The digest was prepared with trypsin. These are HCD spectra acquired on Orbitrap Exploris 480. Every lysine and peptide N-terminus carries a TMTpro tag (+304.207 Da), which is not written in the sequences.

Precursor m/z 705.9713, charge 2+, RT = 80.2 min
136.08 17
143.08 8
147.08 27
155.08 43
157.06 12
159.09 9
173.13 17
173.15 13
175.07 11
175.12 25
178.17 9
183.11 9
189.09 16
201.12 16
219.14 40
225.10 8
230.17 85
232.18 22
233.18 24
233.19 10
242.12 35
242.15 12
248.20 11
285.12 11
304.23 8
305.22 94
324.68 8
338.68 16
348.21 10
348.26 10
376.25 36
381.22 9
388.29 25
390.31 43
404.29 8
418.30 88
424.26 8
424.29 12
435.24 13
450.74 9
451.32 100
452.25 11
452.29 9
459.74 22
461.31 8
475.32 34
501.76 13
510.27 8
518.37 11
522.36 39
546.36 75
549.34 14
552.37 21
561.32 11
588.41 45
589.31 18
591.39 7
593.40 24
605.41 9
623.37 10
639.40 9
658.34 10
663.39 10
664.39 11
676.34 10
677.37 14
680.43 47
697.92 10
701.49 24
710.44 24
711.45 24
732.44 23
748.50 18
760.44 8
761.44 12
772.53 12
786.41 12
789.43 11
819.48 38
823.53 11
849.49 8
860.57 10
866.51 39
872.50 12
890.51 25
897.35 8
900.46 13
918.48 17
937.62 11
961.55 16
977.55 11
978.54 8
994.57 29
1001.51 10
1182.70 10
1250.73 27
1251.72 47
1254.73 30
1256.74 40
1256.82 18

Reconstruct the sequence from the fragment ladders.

Precursor at m/z 705.9713 and 2+, hence neutral mass 1409.928 Da.

Stepping through the y ions from the C-terminus, beginning from water plus a proton (19.018):
y1 451.32: +432.30 = K(+304.21)
y2 552.37: +101.05 = T
y3 639.40: +87.03 = S
y4 710.44: +71.04 = A
y5 823.53: +113.09 = L/I
From the last y ion to the whole peptide (MH+): 587.41 = a gap of unknown composition

b ladder as read from the N-terminus, with a proton (1.007) as the base:
b1 376.25: +375.24 = A with the terminal +304.21
b2 475.32: +99.07 = V
b3 588.41: +113.09 = L/I
b4 701.49: +113.08 = L/I
b5 772.53: +71.04 = A
(MH+ - H2O) less the final b ion: 620.39 = a gap of unknown composition

Peptide matched to the spectrum: AVLIASTK, computed mass 1409.910 Da. The steps do not tell L from I, so the letters chosen there are not shown by the ladders.

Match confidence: near certain
Peaks accounted for: 451.32 is y1 | 552.37 is y2 | 639.40 is y3 | 710.44 is y4 | 823.53 is y5 | 376.25 is b1 | 475.32 is b2 | 588.41 is b3 | 701.49 is b4 | 772.53 is b5 | 348.26 is a1 | 305.22 is intact tag